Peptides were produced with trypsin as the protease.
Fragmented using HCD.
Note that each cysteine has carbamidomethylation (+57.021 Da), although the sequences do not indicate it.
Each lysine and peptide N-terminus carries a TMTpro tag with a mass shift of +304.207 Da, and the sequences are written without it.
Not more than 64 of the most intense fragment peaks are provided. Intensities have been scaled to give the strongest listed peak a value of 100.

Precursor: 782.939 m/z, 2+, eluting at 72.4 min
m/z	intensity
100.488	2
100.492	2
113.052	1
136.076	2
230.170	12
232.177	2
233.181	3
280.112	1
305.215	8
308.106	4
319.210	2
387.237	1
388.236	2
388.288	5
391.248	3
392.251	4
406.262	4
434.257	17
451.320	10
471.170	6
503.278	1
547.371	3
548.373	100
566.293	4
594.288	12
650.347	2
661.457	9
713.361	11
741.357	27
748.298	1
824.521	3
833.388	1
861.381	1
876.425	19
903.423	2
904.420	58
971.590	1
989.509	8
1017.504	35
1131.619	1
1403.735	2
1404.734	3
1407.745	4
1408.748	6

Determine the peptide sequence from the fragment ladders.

With m/z 782.939 and charge 2+, the precursor has a neutral mass of 1563.863 Da.

Stepping through the y ions from the C-terminus, beginning from water plus a proton (19.018):
y1 451.320: +432.302 = K(+304.21)
y2 548.373: +97.053 = P
y3 661.457: +113.084 = L/I
y4 824.521: +163.064 = Y
y5 971.590: +147.069 = F
y6 1131.619: +160.029 = C(+57.02)
MH+ - last y ion: 433.25 = E with the terminal +304.21

Take a proton (1.007) as the start and read the b series from the N-terminus:
b1 434.257: +433.250 = E with the terminal +304.21
b2 594.288: +160.031 = C(+57.02)
b3 741.357: +147.069 = F
b4 904.420: +163.063 = Y
b5 1017.504: +113.084 = L/I
Subtracting water and the last b ion from MH+: 529.36 = possibly K(+304.21) + P (order not shown)

matched_peptide = ECFYIPK; calculated_mass = 1563.862 Da. The steps do not tell L from I, so the letters chosen there are not shown by the ladders.

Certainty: 0.99
Annotated peaks: 548.373 is y2; 904.420 is b4; 1017.504 is b5; 741.357 is b3; 876.425 is a4; 434.257 is b1; 594.288 is b2; 713.361 is a3; 451.320 is y1; 661.457 is y3; 989.509 is a5; 305.215 is tag ion; 471.170 is CFY internal; 406.262 is a1; 308.106 is CF internal; 566.293 is a2; 824.521 is y4; 136.076 is Imm-Y; 1131.619 is y6; 280.112 is CF-CO internal; 971.590 is y5